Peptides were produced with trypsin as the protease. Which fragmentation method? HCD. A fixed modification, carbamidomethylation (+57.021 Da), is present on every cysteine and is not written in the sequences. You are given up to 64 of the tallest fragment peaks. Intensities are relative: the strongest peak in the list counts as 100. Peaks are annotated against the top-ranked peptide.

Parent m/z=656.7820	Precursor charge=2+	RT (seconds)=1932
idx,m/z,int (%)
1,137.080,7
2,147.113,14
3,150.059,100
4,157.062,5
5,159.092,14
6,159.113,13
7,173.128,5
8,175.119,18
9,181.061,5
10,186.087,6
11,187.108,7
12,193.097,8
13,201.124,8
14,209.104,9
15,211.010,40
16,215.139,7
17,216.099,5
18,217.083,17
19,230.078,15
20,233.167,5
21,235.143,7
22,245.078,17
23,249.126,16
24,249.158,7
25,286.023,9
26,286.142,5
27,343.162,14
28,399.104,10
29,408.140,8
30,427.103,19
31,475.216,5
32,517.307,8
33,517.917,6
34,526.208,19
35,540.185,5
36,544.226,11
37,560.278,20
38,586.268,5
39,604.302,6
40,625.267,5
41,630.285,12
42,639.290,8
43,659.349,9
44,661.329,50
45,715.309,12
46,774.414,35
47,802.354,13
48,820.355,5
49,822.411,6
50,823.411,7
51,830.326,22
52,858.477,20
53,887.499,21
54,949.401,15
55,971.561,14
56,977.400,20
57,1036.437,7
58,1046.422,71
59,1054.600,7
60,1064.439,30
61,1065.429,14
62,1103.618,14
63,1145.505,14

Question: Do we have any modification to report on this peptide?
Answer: No reportable modification.

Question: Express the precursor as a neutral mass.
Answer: It is 1311.549 Da, since (m/z − 1.00728) × 2 gives that value.

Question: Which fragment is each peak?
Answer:
- y1 +M, 150.059
- y2 +V, 249.126
- b2 +DE, 245.078
- b3 +Y, 408.140
- b6 +LHG, 715.309
- b7 +D, 830.326
- b8 +F, 977.400
- b9 +S, 1064.439
- b9-H2O, 1046.422
- b10-H2O, 1145.505
- a2, 217.083
- a8, 949.401
- a9, 1036.437

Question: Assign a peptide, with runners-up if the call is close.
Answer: DEYLHGDFSVM
Confidence: 99%

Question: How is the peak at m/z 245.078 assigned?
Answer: m/z 245.078 = b2; the first 2 residues (DE), charge 1+.

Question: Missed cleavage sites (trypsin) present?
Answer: No missed sites.

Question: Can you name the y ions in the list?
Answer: y1 and y2.